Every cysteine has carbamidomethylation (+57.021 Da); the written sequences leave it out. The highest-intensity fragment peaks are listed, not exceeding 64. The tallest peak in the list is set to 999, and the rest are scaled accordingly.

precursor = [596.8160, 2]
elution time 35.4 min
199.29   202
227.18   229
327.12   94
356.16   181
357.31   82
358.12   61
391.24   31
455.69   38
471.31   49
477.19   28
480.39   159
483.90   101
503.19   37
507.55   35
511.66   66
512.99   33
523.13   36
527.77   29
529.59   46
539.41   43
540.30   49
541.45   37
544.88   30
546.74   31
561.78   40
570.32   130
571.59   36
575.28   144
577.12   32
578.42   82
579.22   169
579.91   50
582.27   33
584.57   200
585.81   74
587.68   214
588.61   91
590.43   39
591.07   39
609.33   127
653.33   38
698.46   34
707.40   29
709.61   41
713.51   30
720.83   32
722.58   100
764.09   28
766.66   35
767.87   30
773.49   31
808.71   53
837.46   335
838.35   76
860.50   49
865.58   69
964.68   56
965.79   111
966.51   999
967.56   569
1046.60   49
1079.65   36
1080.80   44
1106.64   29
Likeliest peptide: LLEDLEFWK (0.99)
Molecular formula: C58H85N11O16
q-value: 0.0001
Source protein: Formate C-acetyltransferase/glycerol dehydratase family glycyl radical enzyme (B2M23_04510, A0AAC9QSK9)
Residues: 117-125
Order not shown by the fragments: none
Labelled peaks: y7 (966.51) | y7+i (967.56) | y6 (837.46) | b2 (227.18) | precursor-H2O²⁺ (587.68) | a2 (199.29) | b5 (584.57) | b3 (356.16) | y3 (480.39) | y4 (609.33) | y7²⁺ (483.90) | y5 (722.58) | y6+i (838.35) | b8 (1046.60) | b7 (860.50) | b4 (471.31) | y8 (1079.65) | b6 (713.51)

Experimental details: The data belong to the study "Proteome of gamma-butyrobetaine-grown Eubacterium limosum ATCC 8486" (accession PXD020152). The sample was prepared from Eubacterium limosum. Recorded for this sample: strain: ATCC 8486; genome: CP019962.1; material: cells; treatment: gamma-butyrobetaine as growth substrate; dose: 50 mM; medium: defined anaerobic low salt medium. Digest: trypsin. Instrument of acquisition: Orbitrap Fusion. Expect fragment mass errors of up to 0.5 m/z.